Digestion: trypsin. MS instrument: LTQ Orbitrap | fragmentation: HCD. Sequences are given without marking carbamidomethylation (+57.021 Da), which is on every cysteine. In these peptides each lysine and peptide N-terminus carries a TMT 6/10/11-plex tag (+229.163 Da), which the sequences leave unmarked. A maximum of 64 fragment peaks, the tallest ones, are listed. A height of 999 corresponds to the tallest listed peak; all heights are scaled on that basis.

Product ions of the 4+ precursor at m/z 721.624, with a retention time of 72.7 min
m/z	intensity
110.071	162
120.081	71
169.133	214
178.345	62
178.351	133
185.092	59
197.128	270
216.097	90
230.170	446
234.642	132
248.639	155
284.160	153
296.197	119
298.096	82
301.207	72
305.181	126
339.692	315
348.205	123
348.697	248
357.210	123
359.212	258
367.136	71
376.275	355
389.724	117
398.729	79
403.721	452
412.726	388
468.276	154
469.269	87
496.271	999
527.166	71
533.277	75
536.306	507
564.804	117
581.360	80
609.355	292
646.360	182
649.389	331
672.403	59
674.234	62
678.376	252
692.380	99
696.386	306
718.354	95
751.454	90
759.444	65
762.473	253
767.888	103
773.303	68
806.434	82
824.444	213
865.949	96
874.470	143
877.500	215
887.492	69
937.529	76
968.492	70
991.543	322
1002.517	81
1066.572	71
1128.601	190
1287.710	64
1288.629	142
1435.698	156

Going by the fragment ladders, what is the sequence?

The precursor ion (m/z 721.624, charge 4+) has a neutral mass of 2882.467 Da.

y-ion ladder, read starting at the C-terminus, from H2O plus a proton (19.018):
y1 376.275: +357.257 = K(+229.16)
y2 536.306: +160.031 = C(+57.02)
y3 649.389: +113.083 = L/I
y4 762.473: +113.084 = L/I
y5 877.500: +115.027 = D
y6 991.543: +114.043 = N
y7 1128.601: +137.058 = H
y8 1288.629: +160.028 = C(+57.02)
y9 1435.698: +147.069 = F
Gap from the last y ion to MH+: 1447.78 = an unresolved gap

b fragments, read from the N-terminus, starting with one proton (1.007):
b1 359.212: +358.205 = E with the terminal +229.16
b2 496.271: +137.059 = H
b3 609.355: +113.084 = L/I
b4 696.386: +87.031 = S
b5 824.444: +128.058 = Q
b6 937.529: +113.085 = L/I
b7 1066.572: +129.043 = E

Given the precursor mass, the b ion at 1066.572 and the y ion at 1435.698 break bonds that are 382.21 apart: an unresolved gap

Result: EHLSQLE<gap 382.21>FCHNDLLCK, incomplete where a mass is shown. Mass does not tell L from I, so L stands for either.

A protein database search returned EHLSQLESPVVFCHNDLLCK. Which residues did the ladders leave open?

Gap 382.21 -> SPVV (382.222)
The whole peptide comes to 2882.482 Da, against 2882.467 measured.

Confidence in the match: 0.99
Explained peaks: 496.271 = b2 | 536.306 = y2 | 403.721 = b5-H2O++ | 230.170 = intact tag | 412.726 = b5++ | 376.275 = y1 | 649.389 = y3 | 991.543 = y6 | 339.692 = b4-H2O++ | 696.386 = b4 | 609.355 = b3 | 197.128 = int PV | 359.212 = b1 | 762.473 = y4 | 678.376 = b4-H2O | 348.697 = b4++ | 877.500 = y5 | 169.133 = int PV-CO | 824.444 = b5 | 1128.601 = y7 | 110.071 = imm(H) | 1435.698 = y9 | 248.639 = b2++ | 468.276 = a2 | 284.160 = int SPV | 1288.629 = y8 | 305.181 = b3++ | 296.197 = int PVV | 564.804 = y7++ | 767.888 = y10++ | 865.949 = y12++ | 718.354 = y9++ | 216.097 = int SQ | 469.269 = b6++ | 298.096 = int CH | 806.434 = b5-H2O | 581.360 = a3 | 937.529 = b6 | 527.166 = int CHND | 1066.572 = b7 | 120.081 = imm(F) | 367.136 = int HND | 185.092 = int SP